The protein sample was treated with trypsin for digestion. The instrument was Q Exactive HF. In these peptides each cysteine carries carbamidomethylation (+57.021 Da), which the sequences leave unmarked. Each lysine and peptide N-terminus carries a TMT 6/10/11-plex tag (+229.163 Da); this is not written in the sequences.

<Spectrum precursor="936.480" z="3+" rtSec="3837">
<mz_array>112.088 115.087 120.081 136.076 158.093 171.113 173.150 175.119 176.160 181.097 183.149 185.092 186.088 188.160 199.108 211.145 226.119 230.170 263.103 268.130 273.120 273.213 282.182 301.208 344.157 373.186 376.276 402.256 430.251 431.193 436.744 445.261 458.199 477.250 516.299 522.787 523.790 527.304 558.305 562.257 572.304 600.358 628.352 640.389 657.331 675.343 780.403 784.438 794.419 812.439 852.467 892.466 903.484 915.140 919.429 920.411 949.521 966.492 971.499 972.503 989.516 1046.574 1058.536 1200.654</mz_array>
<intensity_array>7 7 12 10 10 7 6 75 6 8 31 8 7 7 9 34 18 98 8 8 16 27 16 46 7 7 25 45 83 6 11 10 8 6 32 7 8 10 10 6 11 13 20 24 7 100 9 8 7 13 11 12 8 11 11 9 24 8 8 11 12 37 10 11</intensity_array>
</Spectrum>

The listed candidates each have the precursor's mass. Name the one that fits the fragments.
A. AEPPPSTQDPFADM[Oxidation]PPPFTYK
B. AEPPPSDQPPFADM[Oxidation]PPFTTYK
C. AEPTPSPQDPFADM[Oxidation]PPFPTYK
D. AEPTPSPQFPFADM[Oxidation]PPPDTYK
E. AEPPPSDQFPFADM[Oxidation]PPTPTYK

Option D, AEPTPSPQFPFADM[Oxidation]PPPDTYK. Per candidate, the matched b and y ions number 5 for A, 5 for B, 7 for C, 11 for D and 5 for E.

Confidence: 99%
Assigned peaks: 120.081 [immonium F], 136.076 [immonium Y], 230.170 [intact tag], 273.213 [a1+], 301.208 [b1+], 373.186 [internal PQF], 376.276 [y1+], 402.256 [a2+], 430.251 [b2+], 431.193 [internal PFAD], 523.790 [y7++], 527.304 [b3+], 600.358 [a4+], 628.352 [b4+], 640.389 [y3+], 784.438 [a6+], 794.419 [b6-H2O+], 812.439 [b6+], 852.467 [y5+], 915.140 [parent-CH4SO+++], 949.521 [y6+], 1046.574 [y7+]